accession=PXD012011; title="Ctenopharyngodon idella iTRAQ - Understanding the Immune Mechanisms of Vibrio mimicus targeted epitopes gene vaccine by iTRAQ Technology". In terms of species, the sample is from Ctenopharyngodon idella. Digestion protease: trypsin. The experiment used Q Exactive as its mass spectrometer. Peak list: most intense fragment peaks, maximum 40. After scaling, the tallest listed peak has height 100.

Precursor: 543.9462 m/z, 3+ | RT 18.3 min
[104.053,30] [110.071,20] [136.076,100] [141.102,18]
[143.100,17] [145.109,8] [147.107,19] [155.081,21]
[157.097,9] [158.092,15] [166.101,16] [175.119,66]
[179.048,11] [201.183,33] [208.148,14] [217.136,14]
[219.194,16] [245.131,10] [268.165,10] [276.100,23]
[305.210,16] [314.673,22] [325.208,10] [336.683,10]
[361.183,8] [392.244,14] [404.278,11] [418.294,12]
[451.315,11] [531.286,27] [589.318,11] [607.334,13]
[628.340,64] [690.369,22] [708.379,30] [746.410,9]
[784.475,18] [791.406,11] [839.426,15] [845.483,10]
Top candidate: [iTRAQ8plex]-SGGTTMYPGIADR
Reliability: confident
Modified residues: an iTRAQ 8-plex tag on the N-terminus
Calculated mass: 1628.8135 Da
Intensity explained: 61%
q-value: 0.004
Precursor neutral mass: 1628.817 Da
Termini: one end was not made by the enzyme
Annotation: 136.076 is Y immonium | 175.119 is y1 | 628.340 is y6 | 104.053 is M immonium | 708.379 is b5 | 531.286 is y5 | 314.673 is y6 2+ | 690.369 is b5-H2O | 155.081 is int. PG | 305.210 is whole tag | 158.092 is y1-NH3 | 839.426 is b6 | 392.244 is b1 | 607.334 is b4 | 589.318 is b4-H2O | 791.406 is y7 | 268.165 is int. PGI | 361.183 is y3